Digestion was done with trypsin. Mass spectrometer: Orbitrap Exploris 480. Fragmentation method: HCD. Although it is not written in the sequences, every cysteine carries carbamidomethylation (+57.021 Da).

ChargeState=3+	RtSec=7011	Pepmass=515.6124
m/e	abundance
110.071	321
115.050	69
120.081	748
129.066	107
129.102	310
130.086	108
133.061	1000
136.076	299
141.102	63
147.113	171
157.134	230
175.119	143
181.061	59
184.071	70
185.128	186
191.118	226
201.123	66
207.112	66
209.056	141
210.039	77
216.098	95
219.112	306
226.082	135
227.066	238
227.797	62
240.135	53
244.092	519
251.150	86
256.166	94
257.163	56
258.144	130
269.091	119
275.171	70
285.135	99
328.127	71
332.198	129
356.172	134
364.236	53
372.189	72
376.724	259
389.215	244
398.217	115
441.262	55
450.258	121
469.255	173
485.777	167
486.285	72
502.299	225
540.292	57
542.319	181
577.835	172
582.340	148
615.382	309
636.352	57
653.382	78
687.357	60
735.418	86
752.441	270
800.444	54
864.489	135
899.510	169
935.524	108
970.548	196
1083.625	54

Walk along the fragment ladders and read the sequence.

The precursor at m/z 515.6124, charge 3+, has a neutral mass of 1543.815 Da.

y series, read from the C-terminus, starting from water plus a proton (19.018):
y1 147.113: +128.095 = K
y2 275.171: +128.058 = Q
y3 389.215: +114.044 = N
y4 502.299: +113.084 = L/I
y5 615.382: +113.083 = L/I
y6 752.441: +137.059 = H
y7 899.510: +147.069 = F
y8 970.548: +71.038 = A
y9 1083.625: +113.077 = L/I
From the end of the y ladder to the whole peptide (MH+): 461.20 = an unread stretch

Result: (461.20 Da)LAFHLLNQK, incomplete where a mass is shown. L = Leu or Ile.

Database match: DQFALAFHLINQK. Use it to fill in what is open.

- DQFA: calculated 461.191, observed 461.20
Calculated mass 1543.815 Da; observed 1543.815 Da.

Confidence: 99%
What each peak is:
imm(H) 110.071
imm(F) 120.081
y1-H2O 129.102
y1-NH3 130.086
y1 147.113
int AL-CO 157.134
int AL 185.128
int FA-CO 191.118
a2 216.098
int FA 219.112
b2-H2O 226.082
b2-NH3 227.066
b2 244.092
int HL 251.150
int ALA 256.166
y2-NH3 258.144
y2 275.171
int FH 285.135
int FAL 332.198
int AFH 356.172
int HLI 364.236
y3-NH3 372.189
y6^2 376.724
y3 389.215
int FHL 398.217
y7^2 450.258
int LAFH 469.255
y8^2 485.777
y4 502.299
y9^2 542.319
y10^2 577.835
y5 615.382
y6-NH3 735.418
y6 752.441
y7 899.510
y8 970.548
y9 1083.625